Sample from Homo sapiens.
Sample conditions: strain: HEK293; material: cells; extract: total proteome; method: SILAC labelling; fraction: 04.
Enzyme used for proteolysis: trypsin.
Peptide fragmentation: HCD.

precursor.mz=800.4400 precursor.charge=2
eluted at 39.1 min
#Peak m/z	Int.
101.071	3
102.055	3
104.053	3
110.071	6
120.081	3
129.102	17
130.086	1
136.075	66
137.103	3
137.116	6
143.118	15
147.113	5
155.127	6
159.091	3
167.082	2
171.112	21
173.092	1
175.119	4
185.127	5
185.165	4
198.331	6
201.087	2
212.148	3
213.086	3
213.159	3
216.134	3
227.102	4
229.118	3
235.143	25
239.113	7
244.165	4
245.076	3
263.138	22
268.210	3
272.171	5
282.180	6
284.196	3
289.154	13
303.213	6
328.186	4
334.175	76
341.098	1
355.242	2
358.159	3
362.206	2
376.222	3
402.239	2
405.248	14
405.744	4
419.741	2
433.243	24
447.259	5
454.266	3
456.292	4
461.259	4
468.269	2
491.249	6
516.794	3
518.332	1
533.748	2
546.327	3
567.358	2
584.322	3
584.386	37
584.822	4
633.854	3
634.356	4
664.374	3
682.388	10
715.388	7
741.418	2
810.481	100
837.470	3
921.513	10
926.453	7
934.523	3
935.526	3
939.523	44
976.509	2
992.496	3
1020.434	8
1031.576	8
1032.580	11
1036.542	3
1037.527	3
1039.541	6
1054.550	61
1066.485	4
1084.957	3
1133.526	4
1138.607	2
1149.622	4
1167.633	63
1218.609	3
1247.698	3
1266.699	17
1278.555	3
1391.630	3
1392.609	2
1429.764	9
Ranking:
1) AVYVLDEPEPAIRK [99%]
Modified residues: none
Calculated mass: 1598.8668 Da
Matched intensity: 78%
Bond coverage: 9 of 13
Source protein: Bromo adjacent homology domain-containing 1 protein (BAHD1, Q8TBE0)
Organism: Homo sapiens
Neutral mass: 1598.865 Da
Order not fixed by the main ion series: A1-V2, P8-E9, P10-I12
Explained peaks:
imm. E 102.055
y1-H2O 129.102
y1-NH3 130.086
imm. Y 136.075
a2 143.118
y1 147.113
b2 171.112
AI internal 185.127
VL-CO internal 185.165
VL internal 213.159
EP internal 227.102
LD internal 229.118
VY-CO internal 235.143
DE internal 245.076
VY internal 263.138
PAI internal 282.180
y2 303.213
VLD internal 328.186
b3 334.175
LDE internal 358.159
VYV internal 362.206
YVL internal 376.222
a4 405.248
y7++ 405.744
b4 433.243
y8-H2O++ 461.259
YVLD internal 491.249
a5 518.332
b5 546.327
y5-NH3 567.358
y10++ 584.322
y5 584.386
y10++ isotope 584.822
y11++ 633.854
y11++ isotope 634.356
PEPAIR internal 664.374
y12++ 715.388
y7 810.481
y8-H2O 921.513
y8 939.523
y9-H2O 1036.542
y9-NH3 1037.527
y9 1054.550
y10-H2O 1149.622
y10 1167.633
y11 1266.699
y12 1429.764